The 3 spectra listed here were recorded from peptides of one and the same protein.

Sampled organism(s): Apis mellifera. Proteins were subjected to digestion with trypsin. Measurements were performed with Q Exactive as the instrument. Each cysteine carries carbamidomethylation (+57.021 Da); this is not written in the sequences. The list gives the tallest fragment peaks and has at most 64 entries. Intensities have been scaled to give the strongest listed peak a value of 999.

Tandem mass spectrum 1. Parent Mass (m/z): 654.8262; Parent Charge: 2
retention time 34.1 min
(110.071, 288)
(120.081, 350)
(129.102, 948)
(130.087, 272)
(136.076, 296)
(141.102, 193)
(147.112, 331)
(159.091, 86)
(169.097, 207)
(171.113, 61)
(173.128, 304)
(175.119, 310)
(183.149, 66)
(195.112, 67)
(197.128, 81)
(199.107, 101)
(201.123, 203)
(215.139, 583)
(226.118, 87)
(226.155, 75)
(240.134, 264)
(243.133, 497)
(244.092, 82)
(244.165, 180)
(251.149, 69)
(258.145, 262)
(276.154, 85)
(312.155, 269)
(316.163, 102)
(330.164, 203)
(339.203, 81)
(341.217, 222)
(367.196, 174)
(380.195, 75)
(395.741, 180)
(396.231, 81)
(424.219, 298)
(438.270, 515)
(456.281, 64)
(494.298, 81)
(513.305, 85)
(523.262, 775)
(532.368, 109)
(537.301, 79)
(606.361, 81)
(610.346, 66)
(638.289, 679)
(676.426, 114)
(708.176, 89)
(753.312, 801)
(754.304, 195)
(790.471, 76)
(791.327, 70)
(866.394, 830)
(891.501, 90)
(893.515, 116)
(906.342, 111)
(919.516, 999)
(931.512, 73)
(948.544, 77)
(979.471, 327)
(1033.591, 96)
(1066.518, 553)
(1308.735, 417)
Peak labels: 175.119 y1; 523.262 y4; 638.289 y5; 753.312 y6; 866.394 y7; 979.471 y8; 1066.518 y9; 243.133 b2; 330.164 b3; 312.155 b3-H2O; 215.139 a2; 136.076 imm(Y)
Proposed sequence: LESLIDDGQYR
Confidence: high, 99%
Other candidates: none in contention

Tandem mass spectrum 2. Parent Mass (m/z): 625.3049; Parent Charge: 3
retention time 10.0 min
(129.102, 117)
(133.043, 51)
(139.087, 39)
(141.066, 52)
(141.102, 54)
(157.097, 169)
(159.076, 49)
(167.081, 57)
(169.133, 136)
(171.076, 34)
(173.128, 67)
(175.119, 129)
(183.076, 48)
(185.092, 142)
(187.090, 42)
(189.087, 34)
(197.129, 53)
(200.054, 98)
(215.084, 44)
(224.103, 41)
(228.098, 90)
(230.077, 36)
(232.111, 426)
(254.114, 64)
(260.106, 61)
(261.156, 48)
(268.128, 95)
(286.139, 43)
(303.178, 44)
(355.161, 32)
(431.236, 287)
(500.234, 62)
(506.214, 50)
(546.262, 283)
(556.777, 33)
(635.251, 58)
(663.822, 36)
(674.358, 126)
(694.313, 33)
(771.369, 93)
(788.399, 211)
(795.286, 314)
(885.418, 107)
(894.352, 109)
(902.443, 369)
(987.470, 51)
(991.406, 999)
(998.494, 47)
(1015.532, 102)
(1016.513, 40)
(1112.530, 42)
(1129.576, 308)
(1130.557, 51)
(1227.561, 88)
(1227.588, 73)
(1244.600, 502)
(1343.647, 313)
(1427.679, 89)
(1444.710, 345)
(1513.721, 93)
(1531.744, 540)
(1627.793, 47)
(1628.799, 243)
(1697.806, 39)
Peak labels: 175.119 y1; 303.178 y2; 431.236 y3; 546.262 y4; 674.358 y5; 788.399 y6; 902.443 y7; 1015.532 y8; 1129.576 y9; 1244.600 y10; 1444.710 y12; 1531.744 y13; 1628.799 y14; 159.076 b2; 771.369 y6-NH3; 885.418 y7-NH3; 998.494 y8-NH3; 556.777 y9-NH3 2+; 1227.561 y10-NH3; 663.822 y11-NH3 2+; 1427.679 y12-NH3; 1513.721 y13-H2O; 1697.806 y15-H2O; 141.066 b2-H2O; 228.098 b3-H2O; 157.097 int SP-CO; 167.081 int SP-H2O; 171.076 int ST-H2O; 185.092 int SP; 189.087 int ST; 230.077 int DN; 268.128 int PST-H2O; 286.139 int PST; 500.234 int PSTVD
Proposed sequence: ASSPSTVDNLNNKDQQR
Confidence: high, 99%
Other candidates: none in contention

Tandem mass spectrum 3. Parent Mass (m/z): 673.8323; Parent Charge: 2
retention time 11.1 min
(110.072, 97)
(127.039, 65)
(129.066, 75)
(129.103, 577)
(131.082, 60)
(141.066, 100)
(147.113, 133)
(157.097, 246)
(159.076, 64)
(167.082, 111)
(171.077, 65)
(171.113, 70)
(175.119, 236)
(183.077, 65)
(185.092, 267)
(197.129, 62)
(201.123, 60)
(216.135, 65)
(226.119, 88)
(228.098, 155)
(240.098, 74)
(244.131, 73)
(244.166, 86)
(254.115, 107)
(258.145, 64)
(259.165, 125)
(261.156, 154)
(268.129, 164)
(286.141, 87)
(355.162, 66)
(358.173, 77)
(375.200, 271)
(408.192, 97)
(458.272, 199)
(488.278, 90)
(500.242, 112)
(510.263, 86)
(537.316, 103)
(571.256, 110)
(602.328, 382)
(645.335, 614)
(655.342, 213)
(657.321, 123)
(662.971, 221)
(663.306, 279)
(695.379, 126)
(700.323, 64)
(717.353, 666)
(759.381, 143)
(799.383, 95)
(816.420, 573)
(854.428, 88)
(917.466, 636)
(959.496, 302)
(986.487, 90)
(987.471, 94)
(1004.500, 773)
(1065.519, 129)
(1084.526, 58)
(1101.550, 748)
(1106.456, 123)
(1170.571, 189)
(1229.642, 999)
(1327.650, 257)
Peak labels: 147.113 y1; 261.156 y2; 375.200 y3; 488.278 y4; 602.328 y5; 717.353 y6; 816.420 y7; 917.466 y8; 1004.500 y9; 1101.550 y10; 159.076 b2; 129.103 y1-H2O; 244.131 y2-NH3; 358.173 y3-NH3; 700.323 y6-NH3; 986.487 y9-H2O; 987.471 y9-NH3; 1084.526 y10-NH3; 1170.571 y11-H2O; 141.066 b2-H2O; 228.098 b3-H2O; 131.082 a2; 157.097 int SP-CO; 167.082 int SP-H2O; 185.092 int SP; 201.123 int TV; 268.129 int PST-H2O; 286.141 int PST
Proposed sequence: ASSPSTVDNLNNK
Confidence: high, 99%
Other candidates: none in contention

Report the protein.
Pleckstrin homology domain-containing family F member 2 (LOC551633, A0A7M7MTN6).

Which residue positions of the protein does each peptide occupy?
LESLIDDGQYR (101-111), ASSPSTVDNLNNK (231-243), ASSPSTVDNLNNKDQQR (231-247).

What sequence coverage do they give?
10% of the protein: 28 of 282 residues.